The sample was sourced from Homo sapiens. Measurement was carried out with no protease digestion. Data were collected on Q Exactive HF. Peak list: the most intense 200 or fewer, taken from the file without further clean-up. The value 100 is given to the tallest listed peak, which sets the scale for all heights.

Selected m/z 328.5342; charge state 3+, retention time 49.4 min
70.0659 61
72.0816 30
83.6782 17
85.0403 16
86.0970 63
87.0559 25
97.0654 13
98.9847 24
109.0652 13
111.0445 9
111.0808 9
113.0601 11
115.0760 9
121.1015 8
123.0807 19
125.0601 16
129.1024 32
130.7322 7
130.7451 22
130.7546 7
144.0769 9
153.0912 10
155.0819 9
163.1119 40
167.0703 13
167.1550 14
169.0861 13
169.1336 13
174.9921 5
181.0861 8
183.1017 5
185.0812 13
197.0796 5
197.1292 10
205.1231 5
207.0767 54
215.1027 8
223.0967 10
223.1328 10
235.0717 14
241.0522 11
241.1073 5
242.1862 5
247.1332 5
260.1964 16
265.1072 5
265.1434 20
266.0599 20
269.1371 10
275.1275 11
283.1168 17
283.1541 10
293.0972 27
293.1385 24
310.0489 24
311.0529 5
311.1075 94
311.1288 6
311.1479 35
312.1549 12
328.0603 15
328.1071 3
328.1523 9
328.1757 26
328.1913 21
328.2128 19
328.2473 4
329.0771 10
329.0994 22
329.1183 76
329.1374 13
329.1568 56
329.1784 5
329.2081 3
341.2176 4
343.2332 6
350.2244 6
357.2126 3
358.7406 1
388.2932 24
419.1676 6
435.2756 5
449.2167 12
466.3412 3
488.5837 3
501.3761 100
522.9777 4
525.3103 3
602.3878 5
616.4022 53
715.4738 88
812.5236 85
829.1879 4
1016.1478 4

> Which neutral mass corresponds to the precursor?
982.581 Da, found by subtracting 1.00728 from the m/z and multiplying the difference by 3.

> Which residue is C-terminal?
It is leucine or isoleucine (L/I).

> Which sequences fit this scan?
- NGPVDLKKI (firm, 99%)

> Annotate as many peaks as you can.
  260.1964 y2 +KI
  388.2932 y3 +K
  501.3761 y4 +L
  616.4022 y5 +D
  715.4738 y6 +V
  812.5236 y7 +P
  435.2756 y8++ +G
  242.1862 y2-H2O
  87.0559 a1
  144.0769 a2
  312.1549 int PVD
  357.2126 int DLK
  70.0659 immonium P
  72.0816 immonium V
  86.0970 immonium L/I